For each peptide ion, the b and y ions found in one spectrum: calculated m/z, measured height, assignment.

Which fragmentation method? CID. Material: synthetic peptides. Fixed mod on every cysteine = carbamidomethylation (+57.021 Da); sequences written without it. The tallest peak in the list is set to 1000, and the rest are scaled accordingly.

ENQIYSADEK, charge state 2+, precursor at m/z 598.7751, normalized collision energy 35
<pre>
244.093   60 <b2>
275.129   40 <y5++>
276.155   50 <y2>
372.151   170 <b3>
391.182   170 <y3>
413.203   40 <y7++>
462.219   140 <y4>
477.232   100 <y8++>
485.235   240 <b4>
534.254   100 <y9++>
549.251   1000 <y5>
648.299   40 <b5>
712.315   930 <y6>
735.331   40 <b6>
806.368   50 <b7>
825.399   300 <y7>
921.395   120 <b8>
953.457   120 <y8>
1050.438   90 <b9>
1067.500   50 <y9>
</pre>

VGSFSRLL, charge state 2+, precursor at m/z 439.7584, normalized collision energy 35
<pre>
132.102   122 <y1>
157.097   293 <b2>
244.129   219 <b3>
245.186   98 <y2>
318.197   146 <y5++>
361.713   1000 <y6++>
374.211   537 <b7++>
390.224   73 <y7++>
391.198   219 <b4>
401.287   146 <y3>
488.319   951 <y4>
634.331   171 <b6>
635.388   463 <y5>
722.420   878 <y6>
747.415   488 <b7>
779.441   537 <y7>
</pre>

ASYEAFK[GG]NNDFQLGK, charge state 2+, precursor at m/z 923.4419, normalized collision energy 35
<pre>
317.218   260 <y3>
322.140   20 <b3>
445.277   160 <y4>
451.182   100 <b4>
522.219   120 <b5>
589.302   70 <y9++>
592.345   550 <y5>
662.836   150 <y10++>
669.288   150 <b6>
698.354   300 <y11++>
707.372   260 <y6>
762.876   180 <y12++>
765.336   10 <b12++>
821.415   480 <y7>
844.407   210 <y13++>
850.389   40 <b14++>
887.923   70 <y14++>
911.426   240 <b7>
935.458   1000 <y8>
1025.469   130 <b8>
1139.512   90 <b9>
1177.596   960 <y9>
1254.539   270 <b10>
1324.664   600 <y10>
1395.702   360 <y11>
1401.607   150 <b11>
1524.744   40 <y12>
1529.666   240 <b12>
1642.750   410 <b13>
1699.771   60 <b14>
</pre>

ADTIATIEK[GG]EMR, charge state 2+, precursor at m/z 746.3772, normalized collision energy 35
<pre>
288.119   110 <b3>
306.159   160 <y2>
401.203   130 <b4>
435.202   220 <y3>
460.237   30 <y6++>
472.240   110 <b5>
510.761   40 <y7++>
529.280   20 <b9++>
546.279   150 <y8++>
573.288   140 <b6>
593.801   70 <b10++>
602.821   130 <y9++>
653.345   210 <y10++>
659.321   60 <b11++>
677.340   460 <y4>
686.372   160 <b7>
710.859   80 <y11++>
806.383   1000 <y5>
815.415   80 <b8>
919.467   520 <y6>
1020.514   880 <y7>
1057.552   120 <b9>
1091.551   690 <y8>
1186.595   110 <b10>
1204.635   40 <y9>
1305.683   10 <y10>
1317.635   150 <b11>
</pre>

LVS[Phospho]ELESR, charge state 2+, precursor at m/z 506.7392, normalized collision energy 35
<pre>
175.119   140 <y1>
213.160   360 <b2>
262.151   470 <y2>
317.164   80 <y5++>
380.158   120 <b3>
391.194   360 <y3>
450.197   170 <y7++>
622.285   70 <b5>
633.320   130 <y5>
751.327   120 <b6>
800.319   1000 <y6>
838.359   30 <b7>
899.387   40 <y7>
</pre>

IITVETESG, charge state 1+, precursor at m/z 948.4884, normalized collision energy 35
<pre>
427.292   61 <b4>
522.204   151 <y5>
556.334   227 <b5>
621.273   227 <y6>
657.382   151 <b6>
722.320   151 <y7>
786.424   1000 <b7>
873.456   545 <b8>
</pre>

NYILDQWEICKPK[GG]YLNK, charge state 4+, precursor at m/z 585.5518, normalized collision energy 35
<pre>
187.624   10 <y3++>
261.156   20 <y2>
278.114   70 <b2>
374.240   20 <y3>
388.878   10 <y8+++>
391.198   90 <b3>
426.573   60 <y9+++>
438.751   20 <y6++>
469.587   20 <y10+++>
502.798   60 <y7++>
504.282   70 <b4>
537.303   10 <y4>
574.299   70 <y12+++>
612.642   60 <y13+++>
619.309   20 <b5>
639.355   230 <y9++>
650.336   370 <y14+++>
655.989   20 <b14+++>
688.031   1000 <y15+++>
703.877   190 <y10++>
731.698   20 <b16+++>
732.353   10 <b11++>
742.386   50 <y16+++>
747.367   110 <b6>
779.441   20 <y5>
780.879   20 <b12++>
796.916   60 <y11++>
860.946   10 <y12++>
876.494   30 <y6>
918.459   40 <y13++>
933.446   20 <b7>
1062.489   20 <b8>
</pre>

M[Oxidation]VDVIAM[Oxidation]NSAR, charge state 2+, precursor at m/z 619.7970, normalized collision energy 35
<pre>
246.156   150 <y2>
247.111   260 <b2>
362.138   10 <b3>
447.231   170 <y4>
496.745   180 <y9++>
546.279   30 <y10++>
574.291   10 <b5>
594.266   20 <y5>
778.388   30 <y7>
792.363   280 <b7>
906.406   20 <b8>
992.483   110 <y9>
993.438   1000 <b9>
1091.551   280 <y10>
</pre>

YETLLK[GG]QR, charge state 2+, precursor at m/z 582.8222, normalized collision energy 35
<pre>
175.119   40 <y1>
293.113   450 <b2>
303.178   350 <y2>
329.703   30 <y4++>
386.245   20 <y5++>
394.161   270 <b3>
436.769   480 <y6++>
501.291   80 <y7++>
507.245   130 <b4>
545.315   1000 <y3>
620.329   170 <b5>
658.399   830 <y4>
771.484   380 <y5>
862.467   270 <b6>
872.531   920 <y6>
990.525   120 <b7>
1001.574   20 <y7>
</pre>

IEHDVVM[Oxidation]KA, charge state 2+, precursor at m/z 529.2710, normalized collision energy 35
<pre>
218.150   50 <y2>
243.134   50 <b2>
365.185   60 <y3>
380.193   80 <b3>
408.208   1000 <y7++>
464.254   160 <y4>
472.729   90 <y8++>
484.747   230 <b8++>
495.220   60 <b4>
563.322   70 <y5>
594.288   70 <b5>
678.349   140 <y6>
693.357   110 <b6>
815.408   180 <y7>
840.392   190 <b7>
</pre>

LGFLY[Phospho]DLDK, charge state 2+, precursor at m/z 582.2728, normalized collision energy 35
<pre>
245.629   10 <y4++>
262.140   30 <y2>
318.181   220 <b3>
375.224   80 <y3>
423.686   10 <y6++>
431.265   80 <b4>
490.251   80 <y4>
497.220   1000 <y7++>
525.731   80 <y8++>
674.295   40 <b5>
733.280   670 <y5>
789.322   60 <b6>
846.365   510 <y6>
902.406   40 <b7>
993.433   140 <y7>
1017.433   70 <b8>
1050.454   240 <y8>
</pre>

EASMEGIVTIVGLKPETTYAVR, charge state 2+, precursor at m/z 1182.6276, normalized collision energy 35
<pre>
508.288   20 <y4>
605.224   30 <b6>
609.336   20 <y5>
710.383   100 <y6>
714.892   20 <b14++>
718.308   50 <b7>
723.919   10 <y13++>
774.443   40 <y14++>
817.376   40 <b8>
823.977   60 <y15++>
839.426   30 <y7>
880.519   30 <y16++>
909.030   170 <y17++>
918.424   60 <b9>
936.479   1000 <y8>
973.552   40 <y18++>
1010.519   20 <b19++>
1031.508   40 <b10>
1039.072   50 <y19++>
1046.038   20 <b20++>
1064.573   500 <y9>
1082.588   80 <y20++>
1095.572   30 <b21++>
1118.106   50 <y21++>
1130.576   60 <b11>
1234.679   780 <y11>
1300.682   40 <b13>
1333.747   630 <y12>
1428.777   20 <b14>
1446.832   180 <y13>
1547.879   330 <y14>
1646.948   190 <y15>
1654.872   30 <b16>
1817.053   30 <y17>
</pre>